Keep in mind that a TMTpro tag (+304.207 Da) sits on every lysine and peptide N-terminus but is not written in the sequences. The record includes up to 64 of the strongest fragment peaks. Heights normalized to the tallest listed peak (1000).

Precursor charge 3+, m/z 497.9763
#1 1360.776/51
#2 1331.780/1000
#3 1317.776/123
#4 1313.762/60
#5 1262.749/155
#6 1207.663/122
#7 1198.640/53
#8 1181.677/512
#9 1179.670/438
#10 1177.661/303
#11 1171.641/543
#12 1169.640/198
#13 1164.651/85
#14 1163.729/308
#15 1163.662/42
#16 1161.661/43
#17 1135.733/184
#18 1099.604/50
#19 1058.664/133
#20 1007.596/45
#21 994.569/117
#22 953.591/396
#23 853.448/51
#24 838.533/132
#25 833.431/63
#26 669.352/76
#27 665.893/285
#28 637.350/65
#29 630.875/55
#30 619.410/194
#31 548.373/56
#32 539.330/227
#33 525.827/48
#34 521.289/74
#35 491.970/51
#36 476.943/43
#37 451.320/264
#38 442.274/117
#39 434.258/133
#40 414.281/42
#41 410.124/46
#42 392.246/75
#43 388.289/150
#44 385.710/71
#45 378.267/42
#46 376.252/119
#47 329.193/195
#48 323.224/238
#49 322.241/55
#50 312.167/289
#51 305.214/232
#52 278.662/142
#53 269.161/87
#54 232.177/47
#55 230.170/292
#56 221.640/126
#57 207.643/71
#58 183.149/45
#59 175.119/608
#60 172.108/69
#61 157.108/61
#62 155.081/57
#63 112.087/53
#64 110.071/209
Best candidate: ESKPLPGR
Assignment confidence: near certain
Elemental formula: C54[13C]14H116N14[15N]4O18
Calculated mass: 1490.9066 Da
Error: +0.3 ppm
Share of listed intensity explained: 31%
Stretches of unproven order: P6-G7
Fragment annotation:
175.119 → y1
953.591 → b3
1163.729 → b5
312.167 → y3-NH3
305.214 → tag ion
539.330 → y5
329.193 → y3
1135.733 → a5
1058.664 → y7
434.258 → b1
221.640 → y4++
442.274 → y4
521.289 → b2
157.108 → y1-H2O
112.087 → immonium R-NH3
491.970 → parent-H2O+++
525.827 → b4++

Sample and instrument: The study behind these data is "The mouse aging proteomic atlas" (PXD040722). Sample: Mus musculus. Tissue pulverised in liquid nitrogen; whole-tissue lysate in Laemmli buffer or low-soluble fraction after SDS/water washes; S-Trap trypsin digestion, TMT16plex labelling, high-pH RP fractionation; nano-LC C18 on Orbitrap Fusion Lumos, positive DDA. Sample details: strain: C57BL/6J; genotype: wild type; mixed in run: ages 6, 15, 24 and 30 months. Digestion of the proteins employed trypsin. The measurements were made on Orbitrap Fusion Lumos.